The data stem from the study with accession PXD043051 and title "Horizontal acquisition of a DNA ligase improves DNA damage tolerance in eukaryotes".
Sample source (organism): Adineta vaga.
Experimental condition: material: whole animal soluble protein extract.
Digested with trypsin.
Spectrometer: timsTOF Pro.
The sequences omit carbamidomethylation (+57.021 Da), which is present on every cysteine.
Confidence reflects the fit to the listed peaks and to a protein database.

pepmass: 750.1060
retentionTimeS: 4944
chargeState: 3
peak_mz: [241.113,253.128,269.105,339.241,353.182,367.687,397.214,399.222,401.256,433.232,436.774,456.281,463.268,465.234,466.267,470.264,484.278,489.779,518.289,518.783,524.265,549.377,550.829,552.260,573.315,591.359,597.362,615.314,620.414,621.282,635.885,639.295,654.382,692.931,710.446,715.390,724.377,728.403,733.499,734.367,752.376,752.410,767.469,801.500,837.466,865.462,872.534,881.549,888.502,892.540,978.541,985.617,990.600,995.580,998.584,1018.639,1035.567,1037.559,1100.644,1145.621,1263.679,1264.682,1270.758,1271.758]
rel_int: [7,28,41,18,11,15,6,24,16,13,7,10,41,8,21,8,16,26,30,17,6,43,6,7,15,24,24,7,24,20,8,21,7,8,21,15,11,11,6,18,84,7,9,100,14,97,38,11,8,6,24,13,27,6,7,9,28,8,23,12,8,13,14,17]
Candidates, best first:
- HMPISSLIIGVDLAPIKPIPH | 90%
Matched intensity: 39% | Backbone bonds with an ion: 8 of 20 | Order taken from the database: H1-M2, P3-V11, P15-I16, P18-I19, P20-H21
Matched peaks: 241.113 is a2 | 253.128 is y2 | 269.105 is b2 | 339.241 is int. PIK | 399.222 is int. VDLA | 401.256 is y7 2+ | 436.774 is y8 2+ | 463.268 is y4 | 549.377 is int. PIKPI | 550.829 is y10 2+ | 591.359 is y5 | 715.390 is b14-H2O 2+ | 801.500 is y7 | 872.534 is y8 | 985.617 is y9 | 990.600 is y19 2+ | 998.584 is b19 2+ | 1100.644 is y10 | 1263.679 is b12